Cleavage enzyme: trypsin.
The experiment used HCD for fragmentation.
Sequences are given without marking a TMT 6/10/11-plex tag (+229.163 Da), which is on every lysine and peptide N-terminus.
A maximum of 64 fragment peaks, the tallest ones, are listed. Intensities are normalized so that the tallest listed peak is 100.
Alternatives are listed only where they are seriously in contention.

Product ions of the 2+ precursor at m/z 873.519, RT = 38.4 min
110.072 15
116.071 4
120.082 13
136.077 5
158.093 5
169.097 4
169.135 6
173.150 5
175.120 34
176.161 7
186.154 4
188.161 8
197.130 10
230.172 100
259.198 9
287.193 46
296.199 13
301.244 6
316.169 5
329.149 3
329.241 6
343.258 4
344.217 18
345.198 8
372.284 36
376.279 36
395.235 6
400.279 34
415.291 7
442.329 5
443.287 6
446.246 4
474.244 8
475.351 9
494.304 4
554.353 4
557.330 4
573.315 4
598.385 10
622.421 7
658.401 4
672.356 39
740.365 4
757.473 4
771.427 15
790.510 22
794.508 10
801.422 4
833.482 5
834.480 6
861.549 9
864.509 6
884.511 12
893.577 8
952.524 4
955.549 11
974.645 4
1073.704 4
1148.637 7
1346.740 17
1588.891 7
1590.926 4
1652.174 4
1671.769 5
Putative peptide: GLPTPVVITVYSDR
P(correct): 99%
Chemical formula: C77[13C]4H133N18[15N]O23; Calculated mass: 1744.9926 Da; Explained intensity: 49%; Bonds covered: 7 of 13; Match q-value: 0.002; Order taken from the database: P3-T4, P5-V6, T9-D13
Matched peaks: 175.120 y1 | 740.365 y6 | 952.524 y8 | 1148.637 y10 | 1346.740 y12 | 287.193 b1 | 400.279 b2 | 598.385 b4 | 794.508 b6 | 893.577 b7 | 158.093 y1-NH3 | 259.198 a1 | 372.284 a2 | 864.509 p-H2O^2 | 296.199 int(PVV) | 395.235 int(PTPV) | 494.304 int(PTPVV) | 136.077 imm(Y) | 230.172 whole tag